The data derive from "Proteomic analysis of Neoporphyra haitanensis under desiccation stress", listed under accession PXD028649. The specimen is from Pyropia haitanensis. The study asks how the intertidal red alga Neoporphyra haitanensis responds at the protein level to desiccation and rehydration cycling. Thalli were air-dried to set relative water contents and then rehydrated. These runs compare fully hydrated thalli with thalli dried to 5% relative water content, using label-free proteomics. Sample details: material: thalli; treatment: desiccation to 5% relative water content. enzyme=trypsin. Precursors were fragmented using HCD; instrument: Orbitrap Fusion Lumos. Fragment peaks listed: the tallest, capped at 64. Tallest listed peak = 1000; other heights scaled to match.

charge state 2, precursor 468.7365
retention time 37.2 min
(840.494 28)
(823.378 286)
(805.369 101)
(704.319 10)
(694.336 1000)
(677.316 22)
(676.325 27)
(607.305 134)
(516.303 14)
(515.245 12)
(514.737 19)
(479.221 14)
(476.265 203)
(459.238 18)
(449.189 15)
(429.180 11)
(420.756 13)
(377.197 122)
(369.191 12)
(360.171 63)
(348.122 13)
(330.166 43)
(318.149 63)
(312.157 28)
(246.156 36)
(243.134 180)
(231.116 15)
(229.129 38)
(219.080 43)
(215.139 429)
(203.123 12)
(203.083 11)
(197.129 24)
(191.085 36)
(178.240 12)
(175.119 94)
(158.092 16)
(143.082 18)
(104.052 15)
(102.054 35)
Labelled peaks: 694.336 = y6, 215.139 = a2, 823.378 = y7, 476.265 = y4, 243.134 = b2, 607.305 = y5, 377.197 = y3, 805.369 = y7-H2O, 175.119 = y1, 318.149 = int. SMV, 360.171 = y3-NH3, 219.080 = int. SM, 330.166 = b3, 229.129 = y2-NH3, 191.085 = int. SM-CO, 246.156 = y2, 102.054 = immonium E, 312.157 = b3-H2O, 676.325 = y6-H2O, 677.316 = y6-NH3, 459.238 = y4-NH3, 158.092 = y1-NH3, 104.052 = immonium M, 231.116 = int. MV, 449.189 = int. SMVM, 348.122 = int. ESM, 203.123 = int. MV-CO, 203.083 = int. MA
Hits:
1. LESMVMAR (very strong, 99%)
Modified residues: none; Formula: C38H69N11O12S2; Theoretical neutral mass: 935.4569 Da; Precursor mass error: +1.7 ppm; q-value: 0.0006; Neutral mass: 935.458 Da; Order taken from the database: none